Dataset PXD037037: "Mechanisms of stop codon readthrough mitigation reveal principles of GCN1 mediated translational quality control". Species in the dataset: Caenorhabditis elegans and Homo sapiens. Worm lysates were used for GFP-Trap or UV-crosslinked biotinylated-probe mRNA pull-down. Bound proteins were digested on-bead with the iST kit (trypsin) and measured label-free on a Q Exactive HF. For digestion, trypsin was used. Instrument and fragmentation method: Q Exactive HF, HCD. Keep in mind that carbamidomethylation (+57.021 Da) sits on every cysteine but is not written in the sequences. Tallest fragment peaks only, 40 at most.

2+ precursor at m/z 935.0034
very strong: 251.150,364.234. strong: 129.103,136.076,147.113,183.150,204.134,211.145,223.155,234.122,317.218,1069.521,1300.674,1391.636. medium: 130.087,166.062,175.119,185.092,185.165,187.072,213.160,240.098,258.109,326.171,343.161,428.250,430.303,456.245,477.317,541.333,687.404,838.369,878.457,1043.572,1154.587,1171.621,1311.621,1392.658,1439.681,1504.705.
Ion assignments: 147.11 [y1 +K], 204.13 [y2 +G], 317.22 [y3 +I], 430.30 [y4 +I], 687.40 [y6 +EQ], 1043.57 [y9 +ENI], 1171.62 [y10 +Q], 1300.67 [y11 +E], 878.46 [y16++], 211.15 [b2 +LP], 456.25 [b5 +STG], 1069.52 [b10], 1439.68 [b13 +IEQ], 129.10 [y1-H2O], 130.09 [y1-NH3], 541.33 [y5-NH3], 183.15 [a2], 428.25 [a5], 343.16 [int PSTG]
Potential peptides:
* LPSTGIEQENIEQIIGK (confidence 0.99)
Mass error: +1.7 ppm | Share of listed intensity explained: 42% | Measured neutral mass: 1867.992 Da | Residues whose order the peaks leave open: S3-G5, E9-N10, E12-Q13